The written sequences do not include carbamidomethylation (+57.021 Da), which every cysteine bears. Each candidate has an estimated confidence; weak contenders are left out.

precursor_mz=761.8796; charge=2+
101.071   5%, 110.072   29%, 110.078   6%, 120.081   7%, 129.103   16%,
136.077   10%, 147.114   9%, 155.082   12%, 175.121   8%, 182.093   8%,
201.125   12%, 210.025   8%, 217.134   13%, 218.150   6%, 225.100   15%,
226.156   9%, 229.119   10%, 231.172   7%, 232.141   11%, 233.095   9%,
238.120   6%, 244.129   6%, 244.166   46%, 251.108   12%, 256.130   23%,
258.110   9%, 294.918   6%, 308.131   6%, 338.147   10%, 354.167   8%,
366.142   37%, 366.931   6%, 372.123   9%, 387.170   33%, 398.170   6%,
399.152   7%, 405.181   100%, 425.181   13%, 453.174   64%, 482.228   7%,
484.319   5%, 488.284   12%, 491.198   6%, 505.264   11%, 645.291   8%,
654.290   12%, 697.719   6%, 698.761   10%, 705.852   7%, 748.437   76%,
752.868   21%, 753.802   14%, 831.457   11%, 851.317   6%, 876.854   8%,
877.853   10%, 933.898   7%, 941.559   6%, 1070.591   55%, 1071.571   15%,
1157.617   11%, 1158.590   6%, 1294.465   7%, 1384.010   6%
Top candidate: (ac)-ADHSPAAGGVIGETAK - 0.90
Mods: acetylation on the N-terminus
Elemental formula: C64H103N19O24
Monoisotopic mass: 1521.7423 Da
Mass error: +1.5 ppm
Share of listed intensity explained: 35%
Protein: Pathogen-related protein (AXG93_2623s1010, A0A176VDQ5)
Location: 2-17
Measured neutral mass: 1521.745 Da
Order taken from the database: A1-H3, P5-A7, G8-I11, G12-T14
What each peak is:
mz,ion
110.072,H immonium
129.103,y1-H2O
147.114,y1
201.125,y2-NH3
218.150,y2
238.120,internal-SPA-H2O
256.130,internal-SPA
338.147,a3
366.142,b3
425.181,a4
453.174,b4
505.264,y5
752.868,parent-H2O++
831.457,y9
1070.591,y12
1157.617,y13

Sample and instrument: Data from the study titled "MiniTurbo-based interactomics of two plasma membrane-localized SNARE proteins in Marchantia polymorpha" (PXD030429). Species: Marchantia polymorpha. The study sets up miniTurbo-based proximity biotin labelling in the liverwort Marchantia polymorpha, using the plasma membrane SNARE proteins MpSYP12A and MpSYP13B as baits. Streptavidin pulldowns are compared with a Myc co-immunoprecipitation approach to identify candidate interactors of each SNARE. Proteolysis was carried out with trypsin. Mass spectrometer Q Exactive, fragmentation HCD.